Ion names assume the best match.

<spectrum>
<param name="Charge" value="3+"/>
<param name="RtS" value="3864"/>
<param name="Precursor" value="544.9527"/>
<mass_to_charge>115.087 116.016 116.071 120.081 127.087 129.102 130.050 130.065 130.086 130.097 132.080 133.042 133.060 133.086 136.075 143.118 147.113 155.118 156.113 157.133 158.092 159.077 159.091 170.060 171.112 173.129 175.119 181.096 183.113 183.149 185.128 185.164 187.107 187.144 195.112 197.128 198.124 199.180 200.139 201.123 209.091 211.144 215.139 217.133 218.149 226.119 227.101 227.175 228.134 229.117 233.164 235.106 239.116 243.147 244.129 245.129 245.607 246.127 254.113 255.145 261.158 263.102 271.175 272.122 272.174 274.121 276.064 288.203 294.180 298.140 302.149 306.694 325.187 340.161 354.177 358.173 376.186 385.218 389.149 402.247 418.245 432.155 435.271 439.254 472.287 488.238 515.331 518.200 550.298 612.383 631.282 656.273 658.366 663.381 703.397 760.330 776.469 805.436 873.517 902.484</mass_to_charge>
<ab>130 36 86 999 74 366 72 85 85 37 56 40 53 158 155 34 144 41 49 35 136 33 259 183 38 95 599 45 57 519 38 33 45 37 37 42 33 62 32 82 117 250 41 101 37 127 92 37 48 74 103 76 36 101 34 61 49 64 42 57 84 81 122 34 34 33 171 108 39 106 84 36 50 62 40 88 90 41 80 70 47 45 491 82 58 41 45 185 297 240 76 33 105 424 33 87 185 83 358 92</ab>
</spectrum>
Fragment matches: y1+ +R 175.119, y2+ +L 288.203, y3+ +F 435.271, y4+ +D 550.298, y5+ +L 663.381, y6+ +L 776.469, y7+ +P 873.517, b2+ +NK 243.147, b3+ +D 358.173, b4+ +C(cam) 518.200, b5+ +L 631.282, b6+ +E 760.330, y1-NH3+ 158.092, y2-NH3+ 271.175, y3-NH3+ 418.245, b2-NH3+ 226.119, b3-H2O+ 340.161, internal PL-CO 183.149, internal LL-CO 199.180, internal LD-CO 201.123, internal EP-H2O 209.091, internal PL 211.144, internal EP 227.101, internal LL 227.175, internal LD 229.117, internal FL-CO 233.164, internal DF-CO 235.106, internal KD 244.129, internal C(cam)L-CO 246.127, internal FL 261.158, internal DF 263.102, internal C(cam)L 274.121, internal DC(cam) 276.064, internal LDF 376.186, internal DC(cam)L 389.149, internal PLLD 439.254, imm. F 120.081, imm. C(cam) 133.042
Candidate: NKDC(cam)LEPLLDFLR
ID confidence: secure
Molecular formula: C72H117N19O22S | Calculated mass: 1631.8341 Da | Mass error: +1.3 ppm | Explained intensity: 60% | Backbone bonds with an ion: 11 of 12 | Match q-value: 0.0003 | Neutral mass: 1631.836 Da

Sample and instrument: Digested with trypsin. Which fragmentation method? HCD.